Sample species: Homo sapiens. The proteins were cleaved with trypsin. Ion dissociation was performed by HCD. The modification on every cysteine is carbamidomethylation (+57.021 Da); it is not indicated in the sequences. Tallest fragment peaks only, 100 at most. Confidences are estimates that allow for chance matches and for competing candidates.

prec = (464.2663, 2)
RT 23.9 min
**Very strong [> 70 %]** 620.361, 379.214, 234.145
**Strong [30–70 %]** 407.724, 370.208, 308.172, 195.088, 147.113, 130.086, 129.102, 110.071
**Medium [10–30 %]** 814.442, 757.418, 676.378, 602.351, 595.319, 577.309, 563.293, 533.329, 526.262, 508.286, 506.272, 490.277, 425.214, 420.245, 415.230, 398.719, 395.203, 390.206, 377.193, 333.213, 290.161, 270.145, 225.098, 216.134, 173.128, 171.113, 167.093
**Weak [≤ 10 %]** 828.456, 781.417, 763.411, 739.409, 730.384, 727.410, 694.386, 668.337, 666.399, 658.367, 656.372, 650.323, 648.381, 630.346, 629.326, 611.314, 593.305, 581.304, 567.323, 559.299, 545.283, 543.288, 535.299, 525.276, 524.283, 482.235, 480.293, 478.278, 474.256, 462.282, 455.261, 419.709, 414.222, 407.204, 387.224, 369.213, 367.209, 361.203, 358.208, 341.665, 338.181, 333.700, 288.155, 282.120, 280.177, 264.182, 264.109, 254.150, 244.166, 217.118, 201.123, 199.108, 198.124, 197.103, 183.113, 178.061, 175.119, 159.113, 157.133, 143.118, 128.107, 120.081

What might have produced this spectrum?
LGHSLSVSK (99%)

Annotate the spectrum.
147.11	y1+
234.15	y2+
333.21	y3+
420.25	y4+
533.33	y5+
620.36	y6+
757.42	y7+
379.21	y7++
814.44	y8+
407.72	y8++
171.11	b2+
308.17	b3+
395.20	b4+
508.29	b5+
595.32	b6+
694.39	b7+
781.42	b8+
129.10	y1-H2O+
130.09	y1-NH3+
216.13	y2-H2O+
217.12	y2-NH3+
602.35	y6-H2O+
739.41	y7-H2O+
370.21	y7-H2O++
398.72	y8-H2O++
290.16	b3-H2O+
377.19	b4-H2O+
490.28	b5-H2O+
577.31	b6-H2O+
676.38	b7-H2O+
763.41	b8-H2O+
143.12	a2+
280.18	a3+
367.21	a4+
480.29	a5+
567.32	a6+
455.26	precursor-H2O++
167.09	GH-CO internal
173.13	SL-CO internal
183.11	SL-H2O internal
195.09	GH internal
197.10	HS-CO internal
201.12	SL internal
225.10	HS internal
264.11	GHS-H2O internal
270.15	SLS-H2O internal
282.12	GHS internal
288.16	SLS internal
338.18	HSL internal
387.22	SLSV internal
425.21	HSLS internal
110.07	imm(H)

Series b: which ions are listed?
b2, b3, b4, b5, b6, b7 and b8.